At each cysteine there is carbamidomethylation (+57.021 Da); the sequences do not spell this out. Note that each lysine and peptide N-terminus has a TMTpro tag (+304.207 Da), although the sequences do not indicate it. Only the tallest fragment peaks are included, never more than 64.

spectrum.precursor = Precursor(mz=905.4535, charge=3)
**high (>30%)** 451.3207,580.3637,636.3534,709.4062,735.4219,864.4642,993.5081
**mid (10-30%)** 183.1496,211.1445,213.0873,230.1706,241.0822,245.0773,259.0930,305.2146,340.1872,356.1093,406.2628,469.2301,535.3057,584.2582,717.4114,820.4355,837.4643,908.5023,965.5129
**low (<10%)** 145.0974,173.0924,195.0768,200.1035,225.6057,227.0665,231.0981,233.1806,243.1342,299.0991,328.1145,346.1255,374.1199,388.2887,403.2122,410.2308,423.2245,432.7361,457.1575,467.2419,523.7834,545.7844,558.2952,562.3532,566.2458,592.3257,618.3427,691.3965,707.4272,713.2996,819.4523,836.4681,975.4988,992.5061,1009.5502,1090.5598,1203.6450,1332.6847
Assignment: TETVEEPLEEDETAQEEK, secure
PTMs: only the fixed ones | Mass error: +2.6 ppm | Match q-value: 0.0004 | Source protein: Endoplasmin (Hsp90b1, Q66HD0) | Location: 286-303 | Observed mass: 2713.339 Da
Peak assignments:
mz,ion
993.51,b6
864.46,b5
451.32,y1
735.42,b4
636.35,b3
580.36,y2
709.41,y3
340.19,internal-EPL
183.15,internal-PL-CO
211.14,internal-PL
535.31,b2
837.46,y4
241.08,internal-EE-H2O
584.26,internal-PLEED
908.50,y5
259.09,internal-EE
820.44,y4-NH3
406.26,b1
356.11,internal-EED-H2O
305.21,tag ion
469.23,internal-EEPL
245.08,internal-ED
965.51,a6
717.41,b4-H2O
213.09,internal-ET-H2O
618.34,b3-H2O
691.40,y3-H2O
328.11,internal-DET-H2O
707.43,a4
1203.65,b8
243.13,internal-LE
836.47,a5
562.35,y2-H2O
1009.55,y6
200.10,internal-AQ
975.50,b6-H2O
374.12,internal-EED
819.45,y4-H2O
173.09,internal-TA
227.07,internal-ED-H2O
1090.56,b7
1332.68,b9
346.13,internal-DET
410.23,y4-H2O 2+
231.10,internal-ET
713.30,internal-PLEEDE
145.10,internal-TA-CO

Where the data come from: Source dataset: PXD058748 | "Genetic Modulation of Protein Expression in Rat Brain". Biological source: Rattus norvegicus. The sample: material: whole brain. The protein sample was treated with trypsin for digestion. Fragment spectra were generated by HCD and measured on Orbitrap Fusion.